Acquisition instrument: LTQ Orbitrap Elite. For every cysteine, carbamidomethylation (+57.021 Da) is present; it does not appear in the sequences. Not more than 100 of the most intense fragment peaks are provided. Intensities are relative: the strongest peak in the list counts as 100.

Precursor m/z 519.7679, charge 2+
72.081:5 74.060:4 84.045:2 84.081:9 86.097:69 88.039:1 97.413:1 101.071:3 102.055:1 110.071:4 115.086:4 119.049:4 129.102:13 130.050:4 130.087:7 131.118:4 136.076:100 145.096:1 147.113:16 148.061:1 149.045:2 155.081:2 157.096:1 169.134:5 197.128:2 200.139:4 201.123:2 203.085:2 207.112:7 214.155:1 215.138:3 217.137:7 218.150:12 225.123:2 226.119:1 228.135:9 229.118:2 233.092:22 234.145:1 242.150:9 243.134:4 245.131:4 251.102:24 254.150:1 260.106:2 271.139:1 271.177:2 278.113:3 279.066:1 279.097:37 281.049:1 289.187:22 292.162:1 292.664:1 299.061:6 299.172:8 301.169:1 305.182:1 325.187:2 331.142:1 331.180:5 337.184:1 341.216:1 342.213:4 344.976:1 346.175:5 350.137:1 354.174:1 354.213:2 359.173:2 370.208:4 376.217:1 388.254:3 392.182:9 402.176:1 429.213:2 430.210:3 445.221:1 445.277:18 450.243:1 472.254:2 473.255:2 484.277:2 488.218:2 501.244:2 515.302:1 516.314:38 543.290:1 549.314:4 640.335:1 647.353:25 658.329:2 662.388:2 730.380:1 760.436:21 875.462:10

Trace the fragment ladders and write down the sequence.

Taking the precursor at m/z 519.7679 with its charge of 2+, we get a neutral mass of 1037.521 Da.

The y ladder begins at 19.018 (water plus a proton) and is read from the C-terminus:
y1 147.113: +128.095 = K
y2 218.150: +71.037 = A
y3 289.187: +71.037 = A
y4 388.254: +99.067 = V
y5 445.277: +57.023 = G
y6 516.314: +71.037 = A
y7 647.353: +131.039 = M
y8 760.436: +113.083 = L/I
y9 875.462: +115.026 = a mass that would fit D
Last y ion to MH+: 163.07 = Y

With a proton (1.007) as the starting point, the b ladder from the N-terminus reads:
b2 279.097: +278.090 = tentatively D + Y, or F + M, or M + M(+15.99), order unknown
b3 392.182: +113.085 = L/I

What the steps support is Y[115.026 Da]LMAGVAAK; they leave the rest open. Any L could be I.

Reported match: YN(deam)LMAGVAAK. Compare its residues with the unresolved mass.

115.026 Da is N(deam), whose residues add up to 115.027.
Calculated mass 1037.522 Da; observed 1037.521 Da.

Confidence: 0.99
Marked peaks: 147.113: y1, 218.150: y2, 289.187: y3, 388.254: y4, 445.277: y5, 516.314: y6, 647.353: y7, 760.436: y8, 875.462: y9, 279.097: b2, 392.182: b3, 129.102: y1-H2O, 130.087: y1-NH3, 200.139: y2-H2O, 201.123: y2-NH3, 271.177: y3-H2O, 251.102: a2, 157.096: int. GV, 203.085: int. MA, 217.137: int. LM-CO, 228.135: int. AGV, 229.118: int. N(deam)L, 242.150: int. VAA, 245.131: int. LM, 260.106: int. MAG, 299.172: int. AGVA, 359.173: int. MAGV, 72.081: imm(V), 84.081: imm(K-NH3), 86.097: imm(L/I), 136.076: imm(Y)